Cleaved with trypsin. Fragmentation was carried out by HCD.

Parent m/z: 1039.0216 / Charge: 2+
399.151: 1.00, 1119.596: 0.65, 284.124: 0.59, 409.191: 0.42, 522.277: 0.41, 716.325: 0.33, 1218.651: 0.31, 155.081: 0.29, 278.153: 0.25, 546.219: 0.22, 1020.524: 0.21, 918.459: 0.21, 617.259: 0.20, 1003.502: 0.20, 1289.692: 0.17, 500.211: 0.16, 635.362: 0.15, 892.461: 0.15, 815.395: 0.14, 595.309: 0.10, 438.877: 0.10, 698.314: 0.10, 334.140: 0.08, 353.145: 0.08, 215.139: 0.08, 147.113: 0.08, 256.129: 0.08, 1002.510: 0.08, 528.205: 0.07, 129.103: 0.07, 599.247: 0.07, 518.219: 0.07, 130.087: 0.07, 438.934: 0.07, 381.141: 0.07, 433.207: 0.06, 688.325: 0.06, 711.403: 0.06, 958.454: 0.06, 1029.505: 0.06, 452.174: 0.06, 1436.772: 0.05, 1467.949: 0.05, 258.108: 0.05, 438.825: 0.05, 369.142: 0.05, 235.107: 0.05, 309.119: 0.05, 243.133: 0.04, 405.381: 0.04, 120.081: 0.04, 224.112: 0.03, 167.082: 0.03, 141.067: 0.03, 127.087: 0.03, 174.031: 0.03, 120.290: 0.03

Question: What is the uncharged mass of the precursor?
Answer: Using (m/z − 1.00728) × 2, the mass is 2076.029 Da.

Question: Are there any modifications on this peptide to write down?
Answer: Negative.

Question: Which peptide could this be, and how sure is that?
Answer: LEPGEDFAVVQQEIIMMK
ID confidence: secure, 99%

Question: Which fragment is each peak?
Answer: 399.151 [int. PGED] | 1119.596 [y9+] | 284.124 [int. EPG] | 409.191 [y3+] | 522.277 [y4+] | 1218.651 [y10+] | 155.081 [int. PG] | 278.153 [y2+] | 546.219 [int. PGEDF] | 1020.524 [y8+] | 617.259 [int. PGEDFA] | 1003.502 [y8-NH3+] | 1289.692 [y11+] | 635.362 [y5+] | 892.461 [y7+] | 334.140 [int. DFA] | 215.139 [a2+] | 147.113 [y1+] | 1002.510 [y8-H2O+] | 129.103 [y1-H2O+] | 130.087 [y1-NH3+] | 433.207 [int. DFAV] | 958.454 [b9+] | 1436.772 [y12+] | 258.108 [int. QE] | 243.133 [b2+] | 120.081 [imm F] | 127.087 [int. PG-CO]